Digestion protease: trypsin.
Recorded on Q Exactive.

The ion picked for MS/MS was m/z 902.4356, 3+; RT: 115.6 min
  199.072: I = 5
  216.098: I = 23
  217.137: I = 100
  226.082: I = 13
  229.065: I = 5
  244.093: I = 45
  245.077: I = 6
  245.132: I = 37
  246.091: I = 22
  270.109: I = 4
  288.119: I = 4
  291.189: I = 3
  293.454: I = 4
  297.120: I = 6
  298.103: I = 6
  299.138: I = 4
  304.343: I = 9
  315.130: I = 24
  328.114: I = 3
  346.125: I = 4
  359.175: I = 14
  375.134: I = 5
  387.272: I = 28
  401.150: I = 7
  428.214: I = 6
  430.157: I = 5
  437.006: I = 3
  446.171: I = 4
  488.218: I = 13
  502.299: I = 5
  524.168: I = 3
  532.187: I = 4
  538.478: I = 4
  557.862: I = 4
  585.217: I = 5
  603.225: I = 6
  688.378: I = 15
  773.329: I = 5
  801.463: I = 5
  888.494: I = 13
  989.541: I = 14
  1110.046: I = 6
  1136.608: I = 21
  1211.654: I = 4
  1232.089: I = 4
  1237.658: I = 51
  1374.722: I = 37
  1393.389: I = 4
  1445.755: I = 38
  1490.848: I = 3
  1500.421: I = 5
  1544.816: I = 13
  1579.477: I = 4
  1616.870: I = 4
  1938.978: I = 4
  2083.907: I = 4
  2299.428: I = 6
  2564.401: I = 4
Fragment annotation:
mz,ion
387.272,y3 +VLR
502.299,y4 +D
688.378,y5 +W
801.463,y6 +I
888.494,y7 +S
989.541,y8 +T
1136.608,y9 +F
1237.658,y10 +T
1374.722,y11 +H
1445.755,y12 +A
1544.816,y13 +V
245.132,b2 +LM
359.175,b3 +N
488.218,b4 +E
217.137,a2
216.098,internal NE-CO
226.082,internal NE-H2O
244.093,internal NE
245.077,internal DE
246.091,internal MN
270.109,internal TDA-H2O
288.119,internal TDA
297.120,internal NEA-H2O
315.130,internal NEA
328.114,internal DET-H2O
346.125,internal DET
375.134,internal MNE
430.157,internal NEAD
446.171,internal MNEA
What it could be:
1. LMNEADETDAAVAHTFTSIWDVLR | secure, 99%
Modified residues: none | Elemental formula: C118H181N31O40S | Explained intensity: 81% | Backbone bonds with an ion: 14 of 23